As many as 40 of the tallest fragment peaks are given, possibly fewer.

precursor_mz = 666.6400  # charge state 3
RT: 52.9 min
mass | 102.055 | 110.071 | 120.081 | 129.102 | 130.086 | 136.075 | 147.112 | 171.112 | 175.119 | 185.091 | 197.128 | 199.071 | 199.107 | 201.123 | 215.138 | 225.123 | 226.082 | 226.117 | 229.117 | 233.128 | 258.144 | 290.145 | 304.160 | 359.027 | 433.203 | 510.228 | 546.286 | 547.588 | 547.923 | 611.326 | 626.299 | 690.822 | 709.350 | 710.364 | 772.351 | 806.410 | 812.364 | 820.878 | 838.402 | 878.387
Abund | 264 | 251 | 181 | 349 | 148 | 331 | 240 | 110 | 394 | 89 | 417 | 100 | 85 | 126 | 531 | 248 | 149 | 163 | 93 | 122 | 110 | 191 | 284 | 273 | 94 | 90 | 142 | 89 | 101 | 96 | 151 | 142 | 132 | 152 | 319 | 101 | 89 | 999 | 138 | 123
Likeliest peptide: ELDPYEREQEYLEER [0.99]
Modified residues: none | Chemical formula: C86H128N22O33 | Precursor mass error: -1.6 ppm | Cleavages seen: 10 of 14 | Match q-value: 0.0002 | From protein: Fl(2)d-associated complex component (Flacc, Q9VWN4) | Neutral mass: 1996.898 Da | Residues whose order the peaks leave open: E1-L2, R7-E10
Ion assignments:
y1: 175.119
y2: 304.160
y3: 433.203
y4: 546.286
y5: 709.350
y9^2+: 626.299
y10^2+: 690.822
y11^2+: 772.351
y12^2+: 820.878
y12^3+: 547.588
y13^2+: 878.387
y12-17^2+: 812.364
b2-18: 225.123
a1: 102.055
a2: 215.138
internal LD-28: 201.123
internal LD: 229.117
immonium Y: 136.075
y12^3+ isotope: 547.923

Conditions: Origin (species): Drosophila melanogaster. Protease for the digest: trypsin. Mass spectrometer Q Exactive, fragmentation HCD.